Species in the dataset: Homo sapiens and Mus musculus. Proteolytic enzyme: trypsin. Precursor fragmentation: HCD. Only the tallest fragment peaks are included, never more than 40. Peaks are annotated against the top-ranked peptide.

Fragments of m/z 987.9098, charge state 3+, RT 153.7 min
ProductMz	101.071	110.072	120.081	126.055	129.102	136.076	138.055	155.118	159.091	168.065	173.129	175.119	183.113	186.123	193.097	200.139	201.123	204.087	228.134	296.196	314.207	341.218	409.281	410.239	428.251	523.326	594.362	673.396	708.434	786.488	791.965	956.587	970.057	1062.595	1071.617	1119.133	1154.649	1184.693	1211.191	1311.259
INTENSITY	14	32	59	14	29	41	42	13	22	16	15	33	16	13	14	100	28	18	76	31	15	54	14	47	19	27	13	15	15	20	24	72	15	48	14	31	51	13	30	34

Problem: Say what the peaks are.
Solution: 175.12 [y1+ +R]; 673.40 [y6+]; 786.49 [y7+ +L]; 956.59 [y9+ +GL]; 1071.62 [y10+ +D]; 1184.69 [y11+ +L]; 791.97 [y14++ +RLE]; 970.06 [y18++]; 1062.60 [y20++ +GQ]; 1119.13 [y21++ +L]; 1154.65 [y22++ +A]; 1211.19 [y23++ +L]; 1311.26 [y25++ +SL]; 228.13 [b2+ +NL]; 341.22 [b3+ +L]; 428.25 [b4+ +S]; 410.24 [b4-H2O+]; 523.33 [b5-H2O+]; 708.43 [b7-NH3+]; 200.14 [a2+]; 173.13 [internal LS-CO]; 183.11 [internal LS-H2O]; 201.12 [internal LS]; 296.20 [internal LLS-H2O]; 314.21 [internal LLS]; 101.07 [immonium Q]

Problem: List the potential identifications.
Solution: NLLSLLALGQGALDRLELDGLLNTLVAR
Match confidence: 0.99

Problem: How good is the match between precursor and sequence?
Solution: The calculated m/z comes out at 987.9080, for an error of +1.8 ppm.

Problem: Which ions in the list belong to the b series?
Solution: b2, b3 and b4.

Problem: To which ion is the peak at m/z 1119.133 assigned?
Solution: m/z 1119.133 = y21++; the last 21 residues (LGQGALDRLELDGLLNTLVAR), charge 2+.

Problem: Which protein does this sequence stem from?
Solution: Zinc transporter ZIP4 (Slc39a4, Q78IQ7, Mus musculus), residues 26 to 53.